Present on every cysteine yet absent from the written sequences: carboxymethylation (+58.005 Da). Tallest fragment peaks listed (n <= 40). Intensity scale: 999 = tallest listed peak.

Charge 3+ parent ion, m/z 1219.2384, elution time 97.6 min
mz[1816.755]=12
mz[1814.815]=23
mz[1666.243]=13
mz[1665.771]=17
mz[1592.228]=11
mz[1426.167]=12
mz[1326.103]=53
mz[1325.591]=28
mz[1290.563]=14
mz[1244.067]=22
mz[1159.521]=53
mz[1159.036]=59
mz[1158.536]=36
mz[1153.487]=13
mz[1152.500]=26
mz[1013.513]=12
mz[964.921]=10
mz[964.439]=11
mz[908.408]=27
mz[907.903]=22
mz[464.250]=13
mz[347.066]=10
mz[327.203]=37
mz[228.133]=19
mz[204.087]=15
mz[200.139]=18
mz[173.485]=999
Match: NLVFSSSATVYGNPQYLPLDEAHPTGGCTNPYGK
P(correct): 0.90
Runners-up: none
Modified residues: only the fixed ones
Mass error: -0.1 ppm
Protein: UDP-glucose 4-epimerase (GALE, A0A8D0R6C2)
Position in protein: 126-159
Residues whose order the peaks leave open: N1-L2, F4-V10, G12-N13, P14-Y16, P18-H23, P24-N30, P31-K34
Matched peaks:
464.250  y4
1152.500  y11
1814.815  y17
907.903  y17^2
964.439  y18^2
1158.536  y21^2
1244.067  y23^2
1325.591  y24^2
228.133  b2
327.203  b3
200.139  a2
908.408  y17^2 M+1
1159.036  y21^2 M+1
1326.103  y24^2 M+1

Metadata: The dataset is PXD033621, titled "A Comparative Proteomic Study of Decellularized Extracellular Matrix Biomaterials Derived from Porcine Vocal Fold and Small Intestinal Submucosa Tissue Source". Organism of origin: Sus scrofa. Sample conditions: material: vocal fold; treatment: decellularized. The peptides result from digestion with trypsin. Measurements were performed with Orbitrap Fusion as the instrument.